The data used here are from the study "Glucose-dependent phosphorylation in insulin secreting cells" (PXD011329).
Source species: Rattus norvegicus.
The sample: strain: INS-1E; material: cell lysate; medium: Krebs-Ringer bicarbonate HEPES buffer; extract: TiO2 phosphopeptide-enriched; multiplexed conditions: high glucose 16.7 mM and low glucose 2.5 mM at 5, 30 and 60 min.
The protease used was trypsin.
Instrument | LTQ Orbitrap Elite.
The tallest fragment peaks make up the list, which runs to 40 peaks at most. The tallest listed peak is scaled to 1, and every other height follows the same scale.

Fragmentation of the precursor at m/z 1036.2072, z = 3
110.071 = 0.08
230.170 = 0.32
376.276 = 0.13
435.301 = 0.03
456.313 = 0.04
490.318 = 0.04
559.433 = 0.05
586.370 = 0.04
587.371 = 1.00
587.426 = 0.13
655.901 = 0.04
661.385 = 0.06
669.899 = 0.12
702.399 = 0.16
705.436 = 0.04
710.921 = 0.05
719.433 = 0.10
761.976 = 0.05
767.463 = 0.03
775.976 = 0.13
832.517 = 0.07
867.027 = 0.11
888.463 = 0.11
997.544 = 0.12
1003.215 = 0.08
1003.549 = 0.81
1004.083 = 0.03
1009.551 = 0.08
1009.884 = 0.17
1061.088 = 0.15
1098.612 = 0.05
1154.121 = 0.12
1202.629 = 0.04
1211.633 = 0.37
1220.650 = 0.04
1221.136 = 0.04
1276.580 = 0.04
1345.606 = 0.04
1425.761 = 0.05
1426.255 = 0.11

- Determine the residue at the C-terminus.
  K (lysine).

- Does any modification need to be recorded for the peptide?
  Yes, it carries a TMT 6/10/11-plex tag on the N-terminus, a TMT 6/10/11-plex tag on K1, phosphorylation on S12 and a TMT 6/10/11-plex tag on K22.

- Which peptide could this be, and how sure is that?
  #1 (+229.16)-K(+229.16)PARPNSEVLLS(+79.97)GSEDADDPNK(+229.16), probability 98%

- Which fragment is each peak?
  376.28 = y1+ | 490.32 = y2+ | 587.37 = y3+ | 702.40 = y4+ | 888.46 = y6+ | 1276.58 = y10+ | 587.43 = b1+ | 456.31 = b4++ | 669.90 = b8++ | 719.43 = b9++ | 775.98 = b10++ | 832.52 = b11++ | 1345.61 = y11-H3PO4+ | 661.39 = b8-NH3++ | 710.92 = b9-NH3++ | 767.46 = b10-NH3++ | 867.03 = b12-H3PO4++ | 1061.09 = b16-H3PO4++ | 1154.12 = b18-H3PO4++ | 1211.63 = b19-H3PO4++ | 559.43 = a1+ | 1003.55 = precursor-H3PO4+++ | 230.17 = intact tag

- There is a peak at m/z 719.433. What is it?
  Peak at m/z 719.433, assigned b9++: the first 9 residues (KPARPNSEV), charge 2+.

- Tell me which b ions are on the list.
  b1, b4, b8, b9, b10 and b11.

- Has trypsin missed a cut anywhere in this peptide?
  No missed sites.